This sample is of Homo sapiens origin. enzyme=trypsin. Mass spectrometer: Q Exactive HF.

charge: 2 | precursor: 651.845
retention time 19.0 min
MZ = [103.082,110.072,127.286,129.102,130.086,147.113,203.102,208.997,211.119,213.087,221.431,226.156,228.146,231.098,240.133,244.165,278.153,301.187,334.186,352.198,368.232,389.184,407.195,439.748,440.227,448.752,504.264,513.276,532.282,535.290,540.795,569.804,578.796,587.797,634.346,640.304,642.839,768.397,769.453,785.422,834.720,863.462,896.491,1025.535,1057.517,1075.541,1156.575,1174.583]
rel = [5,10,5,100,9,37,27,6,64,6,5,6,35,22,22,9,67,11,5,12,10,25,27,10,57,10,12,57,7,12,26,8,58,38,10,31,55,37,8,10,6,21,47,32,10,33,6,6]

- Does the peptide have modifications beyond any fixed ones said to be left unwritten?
  The answer is no.

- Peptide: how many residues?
  The peptide is 11 residues long.

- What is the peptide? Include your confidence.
  #1 ARPDAEKKEMK (99%)

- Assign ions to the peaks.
  129.102 = y1-H2O, 130.086 = y1-NH3, 147.113 = y1, 211.119 = b2-NH3, 213.087 = int. PD, 228.146 = b2, 278.153 = y2, 389.184 = y3-H2O, 407.195 = y3, 439.748 = b8-H2O^2+, 440.227 = b4, 448.752 = b8^2+, 504.264 = b9-H2O^2+, 513.276 = b9^2+, 535.290 = y4, 578.796 = b10^2+, 640.304 = b6, 642.839 = precursor-H2O^2+, 768.397 = b7, 863.462 = y7, 896.491 = b8, 1025.535 = b9, 1075.541 = y9, 1156.575 = b10

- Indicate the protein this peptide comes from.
  Actin-related protein 2/3 complex subunit 2 (ARPC2, O15144), residues 280 to 290.